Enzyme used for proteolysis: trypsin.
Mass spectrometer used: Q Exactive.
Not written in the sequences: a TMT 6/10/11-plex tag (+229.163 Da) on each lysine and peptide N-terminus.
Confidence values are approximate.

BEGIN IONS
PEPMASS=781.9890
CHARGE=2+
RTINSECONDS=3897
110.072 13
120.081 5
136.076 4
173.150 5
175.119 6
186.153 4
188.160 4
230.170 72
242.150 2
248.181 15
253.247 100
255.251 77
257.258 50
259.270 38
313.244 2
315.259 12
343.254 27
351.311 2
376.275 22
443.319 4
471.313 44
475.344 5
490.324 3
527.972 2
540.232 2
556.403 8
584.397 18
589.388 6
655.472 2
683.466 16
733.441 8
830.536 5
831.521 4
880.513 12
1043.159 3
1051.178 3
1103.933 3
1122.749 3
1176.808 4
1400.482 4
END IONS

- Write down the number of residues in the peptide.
  Peptide length = 10 residues.

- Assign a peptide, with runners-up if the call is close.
  LQIVFGSNVK (confidence 99%)

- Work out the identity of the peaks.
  {"230.170": "whole tag", "471.313": "b2", "343.254": "b1", "376.275": "y1", "584.397": "b3", "683.466": "b4", "880.513": "y6", "315.259": "a1", "556.403": "a3", "733.441": "y5", "589.388": "y3", "120.081": "imm F", "830.536": "b5", "475.344": "y2", "443.319": "a2", "655.472": "a4"}

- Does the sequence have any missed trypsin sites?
  None.

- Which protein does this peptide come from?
  Aminotransferase class I/classII large domain-containing protein (KIW84_072703, A0A9D4ZXV3, Pisum sativum), residues 179 to 188.